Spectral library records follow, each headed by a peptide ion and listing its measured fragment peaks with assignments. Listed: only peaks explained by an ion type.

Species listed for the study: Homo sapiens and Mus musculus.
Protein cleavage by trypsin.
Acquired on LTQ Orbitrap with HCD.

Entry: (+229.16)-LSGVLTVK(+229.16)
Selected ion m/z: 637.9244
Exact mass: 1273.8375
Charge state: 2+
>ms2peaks
230.170 [100] = tag ion
244.129 [3] = internal-SGV
315.259 [18] = a1
343.254 [25] = b1
376.275 [41] = y1
386.260 [2] = y5-NH3^2+
402.291 [3] = a2
430.286 [12] = b2
459.312 [2] = a3
475.344 [16] = y2
487.307 [18] = b3
558.380 [16] = y3-H2O
576.391 [21] = y3
586.375 [29] = b4
628.920 [5] = precursor-H2O^2+
671.463 [3] = y4-H2O
689.474 [18] = y4
699.459 [19] = b5
772.512 [2] = a6
782.496 [6] = b6-H2O
788.544 [4] = y5
800.506 [17] = b6
845.564 [9] = y6
881.565 [5] = b7-H2O
899.574 [6] = b7
932.596 [22] = y7
$$$$
Confidence in the match: near certain, 99%

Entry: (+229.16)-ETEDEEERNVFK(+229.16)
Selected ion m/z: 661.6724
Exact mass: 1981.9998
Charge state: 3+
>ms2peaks
112.087 [6] = imm R-NH3
120.081 [8] = imm F
230.170 [100] = tag ion
331.217 [13] = a1
359.213 [22] = b1
376.275 [41] = y1
446.781 [13] = y5^2+
460.259 [9] = b2
511.302 [26] = y6^2+
523.343 [46] = y2
589.301 [17] = b3
622.411 [14] = y3
640.344 [21] = y8^2+
681.302 [6] = b9^2+
697.857 [6] = y9^2+
704.328 [65] = b4
719.426 [7] = y4-NH3
736.453 [17] = y4
805.375 [10] = a5
812.901 [13] = y11^2+
833.370 [30] = b5
934.417 [12] = a6
962.412 [28] = b6
1091.454 [10] = b7
$$$$
Confidence in the match: near certain, 99%